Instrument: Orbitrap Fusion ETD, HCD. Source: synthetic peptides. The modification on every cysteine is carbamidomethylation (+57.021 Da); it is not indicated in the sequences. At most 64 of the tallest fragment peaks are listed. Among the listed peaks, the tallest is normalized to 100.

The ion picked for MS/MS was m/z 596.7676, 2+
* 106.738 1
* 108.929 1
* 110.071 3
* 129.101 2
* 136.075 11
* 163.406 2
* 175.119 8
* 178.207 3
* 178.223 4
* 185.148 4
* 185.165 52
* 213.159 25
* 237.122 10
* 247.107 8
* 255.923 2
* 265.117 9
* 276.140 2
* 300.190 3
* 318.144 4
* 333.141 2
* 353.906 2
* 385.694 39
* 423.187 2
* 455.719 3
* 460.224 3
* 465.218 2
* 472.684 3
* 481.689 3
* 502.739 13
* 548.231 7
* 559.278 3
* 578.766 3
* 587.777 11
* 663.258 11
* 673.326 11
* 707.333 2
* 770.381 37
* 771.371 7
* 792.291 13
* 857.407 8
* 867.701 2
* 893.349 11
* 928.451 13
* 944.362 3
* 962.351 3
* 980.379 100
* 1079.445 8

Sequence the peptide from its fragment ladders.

Since the precursor at m/z 596.7676 has charge 2+, its neutral mass is 1191.521 Da.

y fragments, read from the C-terminus, starting with one water and one proton (19.018):
y1 175.119: +156.101 = R
y ion 548.231: +373.112 = a gap, left open
y ion 663.258: +115.027 = D
y ion 792.291: +129.033 = E
y ion 893.349: +101.058 = T
y ion 980.379: +87.030 = S
y ion 1079.445: +99.066 = V
From the end of the y ladder to the whole peptide (MH+): 113.08 = L/I

Starting from a proton (1.007), the b series reads from the N-terminus:
b2 213.159: +212.152 = a gap that could be L/I + V
b3 300.190: +87.031 = S

What the steps support is LVSTED[373.112]R; they leave the rest open. Each L may be isoleucine.

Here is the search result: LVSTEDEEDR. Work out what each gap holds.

373.112 Da is EED, whose residues add up to 373.112.
Total: 1191.526 Da calculated, 1191.521 Da from the precursor.

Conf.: very strong
Peak identities:
- 175.119: y1+
- 185.165: a2+
- 213.159: b2+
- 300.190: b3+
- 481.689: y8-H2O++
- 548.231: y4+
- 663.258: y5+
- 792.291: y6+
- 893.349: y7+
- 980.379: y8+
- 1079.445: y9+